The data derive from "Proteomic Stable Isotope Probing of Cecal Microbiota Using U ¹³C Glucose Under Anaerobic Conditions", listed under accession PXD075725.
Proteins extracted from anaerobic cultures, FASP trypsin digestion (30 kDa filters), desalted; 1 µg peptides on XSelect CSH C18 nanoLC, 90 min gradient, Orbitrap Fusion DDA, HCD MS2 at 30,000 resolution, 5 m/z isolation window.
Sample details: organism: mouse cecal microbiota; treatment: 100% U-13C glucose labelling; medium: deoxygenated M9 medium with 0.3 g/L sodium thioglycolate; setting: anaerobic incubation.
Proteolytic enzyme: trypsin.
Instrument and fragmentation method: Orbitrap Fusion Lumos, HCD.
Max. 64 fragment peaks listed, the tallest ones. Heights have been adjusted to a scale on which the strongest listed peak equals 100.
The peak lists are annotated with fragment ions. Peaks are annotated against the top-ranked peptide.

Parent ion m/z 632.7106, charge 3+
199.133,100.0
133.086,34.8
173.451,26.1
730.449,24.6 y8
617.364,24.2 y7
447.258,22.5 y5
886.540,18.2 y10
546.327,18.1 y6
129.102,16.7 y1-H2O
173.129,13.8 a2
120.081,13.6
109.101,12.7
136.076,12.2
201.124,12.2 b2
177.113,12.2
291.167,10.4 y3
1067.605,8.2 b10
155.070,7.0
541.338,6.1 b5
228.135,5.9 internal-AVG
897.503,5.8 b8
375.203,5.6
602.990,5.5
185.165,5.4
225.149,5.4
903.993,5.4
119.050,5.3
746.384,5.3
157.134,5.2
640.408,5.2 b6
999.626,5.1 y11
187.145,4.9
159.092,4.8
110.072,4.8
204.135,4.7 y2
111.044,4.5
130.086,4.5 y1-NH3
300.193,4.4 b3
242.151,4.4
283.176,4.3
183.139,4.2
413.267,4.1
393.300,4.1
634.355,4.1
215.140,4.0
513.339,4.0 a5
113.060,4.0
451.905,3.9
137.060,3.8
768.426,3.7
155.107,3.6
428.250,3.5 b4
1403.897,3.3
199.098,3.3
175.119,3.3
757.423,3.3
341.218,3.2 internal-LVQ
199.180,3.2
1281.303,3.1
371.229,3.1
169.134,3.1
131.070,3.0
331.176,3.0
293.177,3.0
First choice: SLVQLVEQLGVLAVGVSGK
Probability correct: 0.99
Elemental formula: C85H150N22O26; Theoretical neutral mass: 1895.1092 Da; Precursor error: +0.4 ppm; Bonds covered: 14 of 18; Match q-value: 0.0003; Observed mass: 1895.110 Da; Order not fixed by the main ion series: S1-L2, E7-Q8, G15-V16, G18-K19